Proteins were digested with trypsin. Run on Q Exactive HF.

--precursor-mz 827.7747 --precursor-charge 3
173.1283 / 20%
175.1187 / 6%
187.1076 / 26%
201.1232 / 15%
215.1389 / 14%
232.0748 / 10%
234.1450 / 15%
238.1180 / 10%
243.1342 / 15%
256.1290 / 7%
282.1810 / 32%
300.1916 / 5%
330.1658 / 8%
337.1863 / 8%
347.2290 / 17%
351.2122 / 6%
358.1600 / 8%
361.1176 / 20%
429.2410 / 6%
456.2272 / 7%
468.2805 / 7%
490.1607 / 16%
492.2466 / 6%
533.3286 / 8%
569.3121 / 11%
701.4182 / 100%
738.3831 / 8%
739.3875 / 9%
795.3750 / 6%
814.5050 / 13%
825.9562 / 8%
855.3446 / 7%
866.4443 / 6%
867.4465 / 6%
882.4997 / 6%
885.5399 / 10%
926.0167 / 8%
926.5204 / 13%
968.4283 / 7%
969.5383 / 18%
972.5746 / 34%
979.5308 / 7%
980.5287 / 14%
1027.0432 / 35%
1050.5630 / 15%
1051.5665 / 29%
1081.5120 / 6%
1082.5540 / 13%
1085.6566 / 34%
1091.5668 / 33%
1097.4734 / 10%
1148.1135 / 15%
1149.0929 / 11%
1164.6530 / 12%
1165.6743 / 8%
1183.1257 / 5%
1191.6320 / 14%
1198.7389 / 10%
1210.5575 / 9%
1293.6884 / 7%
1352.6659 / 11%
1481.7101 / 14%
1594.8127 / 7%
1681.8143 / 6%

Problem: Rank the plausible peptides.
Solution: VSLEDSSLEADHIISAIPASVLSK, probability 99%

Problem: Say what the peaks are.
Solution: 173.1283 [int(SL-CO)]; 187.1076 [b2]; 201.1232 [int(SL)]; 215.1389 [y4-NH3²⁺]; 234.1450 [y2]; 238.1180 [int(PAS-H2O)]; 243.1342 [int(LE)]; 256.1290 [int(PAS)]; 282.1810 [b3-H2O]; 300.1916 [b3]; 330.1658 [int(SLE)]; 347.2290 [y3]; 351.2122 [y7²⁺]; 358.1600 [int(LED)]; 468.2805 [int(PASVL)]; 533.3286 [y5]; 701.4182 [y7]; 814.5050 [y8]; 825.9562 [y16²⁺]; 882.4997 [y17²⁺]; 885.5399 [y9]; 926.0167 [y18²⁺]; 926.5204 [y18²⁺ isotope]; 969.5383 [y19²⁺]; 972.5746 [y10]; 1027.0432 [y20²⁺]; 1082.5540 [y21-H2O²⁺]; 1085.6566 [y11]; 1091.5668 [y21²⁺]; 1148.1135 [y22²⁺]; 1191.6320 [y23²⁺]; 1198.7389 [y12]
Further peaks fit a co-eluting peptide: C[Propionamide]GEEIALQFVDMVK, 2+, precursor 826.90. Ions: 232.0748 [b2]; 361.1176 [b3]; 490.1607 [b4]; 492.2466 [y4]; 738.3831 [y6]; 866.4443 [y7]; 979.5308 [y8]; 1050.5630 [y9]